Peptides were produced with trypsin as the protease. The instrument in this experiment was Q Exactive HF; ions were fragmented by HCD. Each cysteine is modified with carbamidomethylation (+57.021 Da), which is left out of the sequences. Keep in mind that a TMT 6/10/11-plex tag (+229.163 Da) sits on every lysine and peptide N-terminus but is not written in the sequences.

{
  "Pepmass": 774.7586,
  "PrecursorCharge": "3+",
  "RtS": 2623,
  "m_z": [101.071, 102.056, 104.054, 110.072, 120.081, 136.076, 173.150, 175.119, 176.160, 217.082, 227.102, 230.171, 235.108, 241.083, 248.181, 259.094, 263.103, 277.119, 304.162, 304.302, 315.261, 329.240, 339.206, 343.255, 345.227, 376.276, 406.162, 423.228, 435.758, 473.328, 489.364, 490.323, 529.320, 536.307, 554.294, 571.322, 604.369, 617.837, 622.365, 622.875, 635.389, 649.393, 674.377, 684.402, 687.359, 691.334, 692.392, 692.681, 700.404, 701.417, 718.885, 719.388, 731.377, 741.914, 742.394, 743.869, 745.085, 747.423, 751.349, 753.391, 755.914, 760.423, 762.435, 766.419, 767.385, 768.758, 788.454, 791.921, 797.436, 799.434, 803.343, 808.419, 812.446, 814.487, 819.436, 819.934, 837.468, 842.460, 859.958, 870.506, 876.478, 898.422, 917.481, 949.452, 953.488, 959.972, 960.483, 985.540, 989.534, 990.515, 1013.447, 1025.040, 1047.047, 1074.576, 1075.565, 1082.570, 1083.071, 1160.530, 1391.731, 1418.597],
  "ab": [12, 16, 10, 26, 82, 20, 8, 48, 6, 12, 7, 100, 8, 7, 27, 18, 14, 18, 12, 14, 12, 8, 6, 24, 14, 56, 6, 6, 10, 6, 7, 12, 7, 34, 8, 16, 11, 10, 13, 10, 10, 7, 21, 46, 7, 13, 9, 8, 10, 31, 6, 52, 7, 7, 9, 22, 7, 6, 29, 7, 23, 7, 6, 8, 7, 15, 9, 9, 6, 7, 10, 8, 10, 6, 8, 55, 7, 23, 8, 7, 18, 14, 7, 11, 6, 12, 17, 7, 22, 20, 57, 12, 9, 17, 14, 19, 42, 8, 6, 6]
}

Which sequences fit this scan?
LFNSVCESKDLPEAVR
Confidence: secure

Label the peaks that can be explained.
230.171: intact tag, 120.081: Imm-F, 819.934: b10++, 175.119: y1, 684.402: y6, 343.255: b1, 989.534: b13++, 674.377: b4-NH3, 990.515: y15++, 876.478: b11++, 1074.576: b15++, 102.056: Imm-E, 571.322: y5, 768.758: parent-H2O+++, 345.227: y3, 622.365: y9++, 490.323: b2, 1025.040: b14++, 315.261: a1, 604.369: b3, 554.294: y5-NH3, 859.958: y13++, 799.434: y7